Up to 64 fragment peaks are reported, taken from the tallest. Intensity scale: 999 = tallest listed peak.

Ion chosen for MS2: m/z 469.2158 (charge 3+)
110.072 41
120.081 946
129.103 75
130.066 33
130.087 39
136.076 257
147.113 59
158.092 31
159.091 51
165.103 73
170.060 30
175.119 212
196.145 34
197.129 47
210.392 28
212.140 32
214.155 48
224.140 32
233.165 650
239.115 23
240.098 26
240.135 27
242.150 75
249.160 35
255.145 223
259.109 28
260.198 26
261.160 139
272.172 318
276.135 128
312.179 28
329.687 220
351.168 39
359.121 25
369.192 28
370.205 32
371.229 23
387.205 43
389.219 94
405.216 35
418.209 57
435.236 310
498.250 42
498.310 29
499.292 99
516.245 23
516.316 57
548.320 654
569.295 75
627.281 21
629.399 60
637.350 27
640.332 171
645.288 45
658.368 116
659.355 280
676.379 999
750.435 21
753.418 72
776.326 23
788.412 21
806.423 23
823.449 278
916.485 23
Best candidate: MGDADYLAAWHR
ID confidence: probable
Chemical formula: C62H88N18O18S | Calculated monoisotopic mass: 1404.6245 Da | Mass error: +0.8 ppm | Share of listed intensity explained: 12% | Backbone bonds with an ion: 6 of 11 | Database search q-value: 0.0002 | From protein: Protein deacetylase HDAC6 (HDAC6, Q9UBN7) | Protein positions: 710-721 | Taxon: Homo sapiens | Precursor neutral mass: 1404.626 Da | Residues the ladder does not order: M1-D5, A9-W10
Peak identities: 136.076 is imm. Y; 175.119 is y1; 640.332 is y5; 569.295 is y4; 753.418 is y6; 159.091 is imm. W; 110.072 is imm. H; 158.092 is y1-NH3; 312.179 is y2; 916.485 is y7

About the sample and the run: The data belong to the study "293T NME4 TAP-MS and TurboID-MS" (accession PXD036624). Organism of origin: Homo sapiens. Proteins were cut into peptides with trypsin. The spectra come from Q Exactive HF, and fragmentation was by HCD.